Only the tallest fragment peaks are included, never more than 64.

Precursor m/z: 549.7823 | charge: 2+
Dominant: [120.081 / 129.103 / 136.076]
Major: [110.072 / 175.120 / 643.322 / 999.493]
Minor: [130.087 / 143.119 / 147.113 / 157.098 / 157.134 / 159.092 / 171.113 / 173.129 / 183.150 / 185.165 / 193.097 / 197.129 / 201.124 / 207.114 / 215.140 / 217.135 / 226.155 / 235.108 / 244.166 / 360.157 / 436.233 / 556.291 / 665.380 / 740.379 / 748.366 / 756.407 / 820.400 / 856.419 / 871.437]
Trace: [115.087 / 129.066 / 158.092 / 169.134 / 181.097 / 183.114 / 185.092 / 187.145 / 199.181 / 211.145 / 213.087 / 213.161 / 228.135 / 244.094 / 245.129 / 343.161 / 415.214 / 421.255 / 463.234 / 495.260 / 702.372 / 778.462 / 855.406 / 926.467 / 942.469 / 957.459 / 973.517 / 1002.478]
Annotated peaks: {"imm(F)": 120.081, "internal GA": 129.066, "a2": 129.103, "imm(Y)": 136.076, "b2": 157.098, "y1-NH3": 158.092, "internal LS-CO": 173.129, "y1": 175.120, "internal LS-H2O": 183.114, "internal LS": 201.124, "b3": 228.135, "internal GAD": 244.094, "b4": 343.161, "y4": 556.291, "y5": 643.322, "y6": 756.407, "y7": 871.437, "y8": 942.469, "y9": 999.493}
Possible identities:
1) VGADLSAFYR - 99%
Modified residues: none; Calculated monoisotopic mass: 1097.5506 Da; Mass error: -0.5 ppm; Backbone bonds with an ion: 7 of 9; Precursor neutral mass: 1097.550 Da

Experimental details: Peptides were generated by digestion with trypsin. Method used for fragmentation: HCD.